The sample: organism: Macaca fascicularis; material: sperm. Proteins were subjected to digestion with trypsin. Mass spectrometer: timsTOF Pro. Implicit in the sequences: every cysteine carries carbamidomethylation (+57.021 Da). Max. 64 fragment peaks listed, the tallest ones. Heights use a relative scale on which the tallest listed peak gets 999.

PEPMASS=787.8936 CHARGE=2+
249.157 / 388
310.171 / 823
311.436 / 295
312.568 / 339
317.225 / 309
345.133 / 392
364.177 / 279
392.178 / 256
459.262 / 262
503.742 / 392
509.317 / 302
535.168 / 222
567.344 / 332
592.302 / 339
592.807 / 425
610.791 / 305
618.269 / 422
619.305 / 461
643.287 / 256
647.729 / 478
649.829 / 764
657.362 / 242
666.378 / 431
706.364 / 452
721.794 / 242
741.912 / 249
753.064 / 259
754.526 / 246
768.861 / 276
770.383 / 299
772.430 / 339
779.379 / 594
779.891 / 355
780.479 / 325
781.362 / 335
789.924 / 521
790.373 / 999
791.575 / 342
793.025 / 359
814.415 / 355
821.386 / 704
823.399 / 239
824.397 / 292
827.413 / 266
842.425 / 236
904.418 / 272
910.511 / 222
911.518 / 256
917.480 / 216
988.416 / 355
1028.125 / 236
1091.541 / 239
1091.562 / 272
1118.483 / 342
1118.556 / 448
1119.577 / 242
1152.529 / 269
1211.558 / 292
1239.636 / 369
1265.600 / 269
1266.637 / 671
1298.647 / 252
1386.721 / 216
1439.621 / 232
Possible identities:
1. YLN(deam)SWRPSLFYK, probability 0.98
PTMs: deamidation on N3
Chemical formula: C77H107N17O19
Theoretical neutral mass: 1573.7929 Da
Backbone bonds with an ion: 8 of 11
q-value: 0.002
Observed mass: 1573.773 Da
Order not fixed by the main ion series: S4-W5, S8-L9, Y11-K12
Peak labels: a2 = 249.157 | y2 = 310.171 | b3 = 392.178 | y9++ = 592.302 | y9++ isotope = 592.807 | y10++ = 649.829 | y5 = 657.362 | y11++ = 706.364 | prec-NH3++ = 779.379 | b6 = 821.386 | y7 = 910.511 | y7 isotope = 911.518 | b9 = 1118.556 | b10 = 1265.600 | y10 = 1298.647